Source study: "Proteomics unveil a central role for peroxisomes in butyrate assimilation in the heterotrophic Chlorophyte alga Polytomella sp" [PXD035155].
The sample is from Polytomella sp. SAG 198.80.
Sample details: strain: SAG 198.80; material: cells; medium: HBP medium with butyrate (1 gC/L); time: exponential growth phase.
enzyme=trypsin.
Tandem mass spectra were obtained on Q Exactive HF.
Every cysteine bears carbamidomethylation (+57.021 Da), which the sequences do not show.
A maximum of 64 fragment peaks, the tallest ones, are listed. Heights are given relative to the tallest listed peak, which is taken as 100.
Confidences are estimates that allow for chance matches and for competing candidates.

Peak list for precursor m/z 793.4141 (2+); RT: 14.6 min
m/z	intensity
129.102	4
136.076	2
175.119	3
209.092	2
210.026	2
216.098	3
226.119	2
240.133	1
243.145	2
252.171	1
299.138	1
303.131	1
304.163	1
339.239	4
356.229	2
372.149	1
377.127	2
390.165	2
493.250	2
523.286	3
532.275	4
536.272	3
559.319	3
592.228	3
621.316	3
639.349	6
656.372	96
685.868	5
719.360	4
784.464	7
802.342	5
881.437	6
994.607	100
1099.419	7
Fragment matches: y1 +R (175.119); y5 (559.319); y6 +P (656.372); y7 +K (784.464); y9 +PL (994.607); y13 2+ (685.868); b2 +SQ (216.098); b3 +S (303.131); b4 +S (390.165); b6 +SD (592.228); y6-NH3 (639.349); b4-H2O (372.149); internal PLK (339.239)
Candidate: SQSSSDPLKPPSSLR
Estimated confidence: 99%
Mods: none
Molecular formula: C66H112N20O25
Theoretical neutral mass: 1584.8107 Da
Precursor error: +1.8 ppm
Share of listed intensity explained: 79%
Bonds covered: 8 of 14
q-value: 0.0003
Source protein: Uncharacterized protein (PPAR00522_LOCUS4464, A0A7S0UTQ1)
Protein positions: 149-163